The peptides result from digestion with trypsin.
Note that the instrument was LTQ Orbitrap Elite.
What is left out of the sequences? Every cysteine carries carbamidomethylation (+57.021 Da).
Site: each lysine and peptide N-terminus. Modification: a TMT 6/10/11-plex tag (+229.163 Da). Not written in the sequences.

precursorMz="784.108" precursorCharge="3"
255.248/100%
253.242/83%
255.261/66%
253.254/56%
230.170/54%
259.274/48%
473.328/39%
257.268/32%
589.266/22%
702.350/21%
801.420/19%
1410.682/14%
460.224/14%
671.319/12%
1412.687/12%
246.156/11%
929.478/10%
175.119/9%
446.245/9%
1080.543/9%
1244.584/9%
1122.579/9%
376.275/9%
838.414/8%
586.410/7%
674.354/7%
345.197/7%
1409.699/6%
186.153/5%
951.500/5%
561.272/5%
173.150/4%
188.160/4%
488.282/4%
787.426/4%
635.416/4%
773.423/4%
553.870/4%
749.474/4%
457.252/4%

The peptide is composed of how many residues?
The peptide has 14 residues.

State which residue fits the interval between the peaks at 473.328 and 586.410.
Peak-to-peak difference 113.082; matches leucine or isoleucine (L/I), residue mass 113.084.

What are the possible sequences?
DDELVQAEDKYLPK
P(correct): 99%

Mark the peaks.
230.170 -> cleaved tag | 473.328 -> y2 | 589.266 -> b3 | 702.350 -> b4 | 801.420 -> b5 | 460.224 -> b2 | 929.478 -> b6 | 1244.584 -> b9 | 376.275 -> y1 | 586.410 -> y3 | 674.354 -> a4 | 345.197 -> b1 | 561.272 -> a3 | 773.423 -> a5 | 553.870 -> y5^2 | 749.474 -> y4

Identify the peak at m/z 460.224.
m/z 460.224, ion b2, the first 2 residues (DD), charge 1+.

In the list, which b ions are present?
b1, b2, b3, b4, b5, b6 and b9.

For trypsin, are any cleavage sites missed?
The count is 1, after K10.